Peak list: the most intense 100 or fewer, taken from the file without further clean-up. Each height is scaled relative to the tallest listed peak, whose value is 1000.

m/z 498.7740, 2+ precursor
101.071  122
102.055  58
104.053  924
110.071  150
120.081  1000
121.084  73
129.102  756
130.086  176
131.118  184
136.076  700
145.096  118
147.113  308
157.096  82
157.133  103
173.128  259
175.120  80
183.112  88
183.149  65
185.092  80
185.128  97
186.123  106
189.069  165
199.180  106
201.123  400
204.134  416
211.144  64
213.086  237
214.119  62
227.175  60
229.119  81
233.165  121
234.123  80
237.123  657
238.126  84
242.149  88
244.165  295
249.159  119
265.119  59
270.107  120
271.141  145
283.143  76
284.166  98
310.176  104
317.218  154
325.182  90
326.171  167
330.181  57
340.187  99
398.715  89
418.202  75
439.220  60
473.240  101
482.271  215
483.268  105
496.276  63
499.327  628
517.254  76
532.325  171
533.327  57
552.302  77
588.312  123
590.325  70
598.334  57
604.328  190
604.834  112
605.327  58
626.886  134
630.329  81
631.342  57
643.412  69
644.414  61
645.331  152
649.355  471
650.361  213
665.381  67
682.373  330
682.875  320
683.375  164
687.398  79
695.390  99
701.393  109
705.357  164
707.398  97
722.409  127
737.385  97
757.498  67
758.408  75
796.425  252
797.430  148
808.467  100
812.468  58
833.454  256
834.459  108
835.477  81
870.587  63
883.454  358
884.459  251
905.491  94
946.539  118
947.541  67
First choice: ISFPLEYK
Confidence in the match: 99%
Modified residues: none
Theoretical neutral mass: 995.5328 Da
Share of listed intensity explained: 36%
Bond coverage: 7 of 7
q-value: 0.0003
Measured neutral mass: 995.533 Da
Order taken from the database: none
Assigned peaks:
120.08,imm F
129.10,y1-H2O
136.08,imm Y
649.36,y5
201.12,b2
883.45,y7
147.11,y1
173.13,a2
796.43,y6
884.46,y7 M+1
650.36,y5 M+1
130.09,y1-NH3
797.43,y6 M+1
310.18,y2
340.19,int. PLE
325.18,y5²⁺
398.72,y6²⁺
183.11,b2-H2O
552.30,y4
121.08,imm F M+1
439.22,y3
102.06,imm E
330.18,b3-H2O
631.34,y5-H2O
Further peaks fit a co-eluting peptide: MGVNFIKDC[Carbamidomethyl]IIGK, charge 3, m/z 498.93; its peaks: b2 189.07, y2 204.13, y3 317.22, y6 705.36, y7 833.45, y8 946.54

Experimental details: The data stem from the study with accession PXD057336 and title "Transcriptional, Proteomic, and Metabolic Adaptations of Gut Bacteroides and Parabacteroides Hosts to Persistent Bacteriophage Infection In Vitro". Digest: trypsin. Peptides were fragmented with HCD and the spectra were recorded on Orbitrap Exploris 480.